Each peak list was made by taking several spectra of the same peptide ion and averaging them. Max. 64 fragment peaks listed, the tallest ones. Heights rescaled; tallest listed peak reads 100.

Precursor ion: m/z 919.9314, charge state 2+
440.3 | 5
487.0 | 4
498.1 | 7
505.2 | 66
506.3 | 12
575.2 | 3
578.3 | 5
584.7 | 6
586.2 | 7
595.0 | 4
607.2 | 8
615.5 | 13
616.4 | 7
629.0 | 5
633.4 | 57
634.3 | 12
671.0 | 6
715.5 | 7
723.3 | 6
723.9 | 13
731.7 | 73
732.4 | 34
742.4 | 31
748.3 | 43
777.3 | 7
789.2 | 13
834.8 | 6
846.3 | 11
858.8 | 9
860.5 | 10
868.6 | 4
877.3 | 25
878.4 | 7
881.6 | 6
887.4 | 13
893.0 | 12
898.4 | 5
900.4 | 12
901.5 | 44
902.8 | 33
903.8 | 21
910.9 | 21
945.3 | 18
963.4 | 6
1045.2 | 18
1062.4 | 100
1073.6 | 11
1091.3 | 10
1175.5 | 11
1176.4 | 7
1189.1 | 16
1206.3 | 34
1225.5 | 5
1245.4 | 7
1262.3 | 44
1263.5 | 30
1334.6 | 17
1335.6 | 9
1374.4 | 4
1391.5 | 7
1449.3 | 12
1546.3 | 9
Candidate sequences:
#1 FNDAESLGQEDKPNFK 99%
Elemental formula: C80H119N21O29 | Intensity explained: 60% | Bond coverage: 11 of 15 | Source protein: RNA-binding protein rnp24 (rnp24, Q09100) | Taxon: Schizosaccharomyces pombe
Annotated peaks: {"y4": 505.2, "y4 isotope": 506.3, "y5": 633.4, "y5 isotope": 634.3, "y13++": 731.7, "y6": 748.3, "b7": 777.3, "y14++": 789.2, "y15++": 846.3, "y7": 877.3, "y7 isotope": 878.4, "p-H2O++": 910.9, "b9-NH3": 945.3, "y9": 1062.4, "b10": 1091.3, "y10": 1175.5, "y10 isotope": 1176.4, "b11": 1206.3, "y11-NH3": 1245.4, "y11": 1262.3, "y11 isotope": 1263.5, "b12": 1334.6, "b12 isotope": 1335.6, "y12": 1391.5}

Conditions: Sample organism: Schizosaccharomyces pombe. Fragmentation mode: CID. MS2 resolution: low (0.5 m/z tolerance).